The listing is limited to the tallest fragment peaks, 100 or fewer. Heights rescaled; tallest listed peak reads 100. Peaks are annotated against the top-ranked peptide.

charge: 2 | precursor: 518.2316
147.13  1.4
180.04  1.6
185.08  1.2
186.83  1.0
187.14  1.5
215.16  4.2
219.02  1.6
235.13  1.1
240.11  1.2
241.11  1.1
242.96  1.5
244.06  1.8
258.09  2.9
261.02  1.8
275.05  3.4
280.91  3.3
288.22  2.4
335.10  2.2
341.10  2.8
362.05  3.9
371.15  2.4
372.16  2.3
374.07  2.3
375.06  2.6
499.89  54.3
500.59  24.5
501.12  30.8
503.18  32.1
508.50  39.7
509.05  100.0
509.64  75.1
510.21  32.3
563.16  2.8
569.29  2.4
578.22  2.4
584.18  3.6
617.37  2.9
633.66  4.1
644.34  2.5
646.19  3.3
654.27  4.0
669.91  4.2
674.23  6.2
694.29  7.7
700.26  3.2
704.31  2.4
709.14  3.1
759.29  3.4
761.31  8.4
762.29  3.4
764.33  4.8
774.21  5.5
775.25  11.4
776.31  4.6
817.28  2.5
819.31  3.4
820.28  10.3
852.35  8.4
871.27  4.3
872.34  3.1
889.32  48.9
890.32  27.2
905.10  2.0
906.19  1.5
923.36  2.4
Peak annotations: y2 +QQ (275.05), y5 +HFS (646.19), y6 +E (775.25), b2 +IM[Oxidation] (261.02), b5 +EHF (674.23), b6 +S (761.31), b7 +Q (889.32), y2-NH3 (258.09), b7-H2O (871.27), p-H2O++ (509.64), b6 iso1 (762.29), y6 iso1 (776.31), b7 iso1 (890.32)
Match: IM[Oxidation]EHFSQQ
Confidence: almost certain
Next best: none
Modifications: oxidation on M2 | Molecular formula: C44H66N12O15S | Calculated monoisotopic mass: 1034.4491 Da | Precursor error: -0.5 ppm | Cleavages seen: 5 of 7 | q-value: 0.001 | Species: Saccharomyces cerevisiae | Observed mass: 1034.449 Da | Peptide ends: one end was not made by the enzyme | Order taken from the database: I1-M2, H4-F5

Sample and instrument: The sample under study is from Saccharomyces cerevisiae. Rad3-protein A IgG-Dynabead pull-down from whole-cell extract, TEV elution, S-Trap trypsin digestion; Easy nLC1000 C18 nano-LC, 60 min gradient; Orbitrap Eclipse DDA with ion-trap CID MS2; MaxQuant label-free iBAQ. Experimental condition: material: Rad3-protein A immunoprecipitate (TFIIH) from whole-cell extract; medium: CSM minus leucine; extract: IgG pull-down, TEV elution, trypsin digest. Proteins were subjected to digestion with trypsin. Data were collected on Orbitrap Eclipse. Fragment masses are of low resolution, good to about 0.5 m/z.